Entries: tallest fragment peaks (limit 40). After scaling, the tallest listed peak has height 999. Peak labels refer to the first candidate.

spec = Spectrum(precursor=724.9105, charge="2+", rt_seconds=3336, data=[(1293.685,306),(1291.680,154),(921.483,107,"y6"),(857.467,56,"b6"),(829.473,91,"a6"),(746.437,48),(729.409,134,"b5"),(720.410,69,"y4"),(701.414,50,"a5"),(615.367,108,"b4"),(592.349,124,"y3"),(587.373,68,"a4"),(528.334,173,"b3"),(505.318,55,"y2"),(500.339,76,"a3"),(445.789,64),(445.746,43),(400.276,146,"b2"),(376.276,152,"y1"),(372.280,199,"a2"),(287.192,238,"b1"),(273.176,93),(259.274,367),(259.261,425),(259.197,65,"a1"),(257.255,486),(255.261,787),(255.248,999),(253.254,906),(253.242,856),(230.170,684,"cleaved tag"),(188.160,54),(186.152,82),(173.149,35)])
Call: [+229.1629]-GLQSNQSEK[+229.1629] (confidence 99%)
Monoisotopic mass: 1447.8037 Da | Matched intensity: 31% | Bonds covered: 8 of 8 | From protein: Uncharacterized protein (MGAL_10B023619, A0A8B6CEQ0) | Residues: 249-257 | Protein's organism: Mytilus galloprovincialis | Neutral mass: 1447.806 Da

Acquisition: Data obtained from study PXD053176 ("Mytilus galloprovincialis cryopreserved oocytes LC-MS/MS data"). Biological source: Mytilus galloprovincialis. Conditions of this sample: material: oocytes; multiplexed conditions: seawater control, DMSO 1.5 M, ethylene glycol 1.5 M, each cryoprotectant with flash freezing or monitored slow freezing; fraction: 3. Digestion was done with trypsin. MS/MS acquired on LTQ Orbitrap Elite.